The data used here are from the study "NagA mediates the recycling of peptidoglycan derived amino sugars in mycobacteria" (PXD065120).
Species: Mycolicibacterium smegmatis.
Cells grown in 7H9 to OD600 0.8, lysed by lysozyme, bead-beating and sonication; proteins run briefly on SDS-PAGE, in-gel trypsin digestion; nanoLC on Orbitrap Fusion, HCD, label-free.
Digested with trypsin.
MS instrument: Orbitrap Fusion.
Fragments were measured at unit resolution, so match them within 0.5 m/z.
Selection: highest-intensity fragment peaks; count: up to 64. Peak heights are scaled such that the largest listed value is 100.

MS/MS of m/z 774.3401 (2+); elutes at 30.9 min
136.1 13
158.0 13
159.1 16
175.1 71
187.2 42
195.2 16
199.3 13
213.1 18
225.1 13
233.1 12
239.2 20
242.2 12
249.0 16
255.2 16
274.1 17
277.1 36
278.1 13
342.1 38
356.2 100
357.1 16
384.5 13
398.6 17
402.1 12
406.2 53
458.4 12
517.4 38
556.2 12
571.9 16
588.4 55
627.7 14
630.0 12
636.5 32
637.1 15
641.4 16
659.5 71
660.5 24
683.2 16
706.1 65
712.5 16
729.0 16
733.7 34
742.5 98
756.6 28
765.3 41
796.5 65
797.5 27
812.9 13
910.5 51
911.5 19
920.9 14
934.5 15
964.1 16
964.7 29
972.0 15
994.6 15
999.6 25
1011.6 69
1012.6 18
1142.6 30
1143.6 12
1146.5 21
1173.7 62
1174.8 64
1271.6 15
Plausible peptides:
1. M(+15.99)EEMTNHAAGWVR (very strong)
Modified residues: oxidation on M1
Molecular formula: C64H98N20O21S2
Theoretical neutral mass: 1546.6657 Da
Backbone bonds with an ion: 10 of 12
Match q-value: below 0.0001
Measured neutral mass: 1546.666 Da
Fragment annotation: 159.1: imm. W, 175.1: y1+, 274.1: y2+, 277.1: b2+, 406.2: b3+, 517.4: y4+, 571.9: y10++, 588.4: y5+, 636.5: y11++, 659.5: y6+, 660.5: y6+ 13C, 765.3: parent-H2O++, 796.5: y7+, 797.5: y7+ 13C, 910.5: y8+, 911.5: y8+ 13C, 1011.6: y9+, 1012.6: y9+ 13C, 1142.6: y10+, 1143.6: y10+ 13C, 1271.6: y11+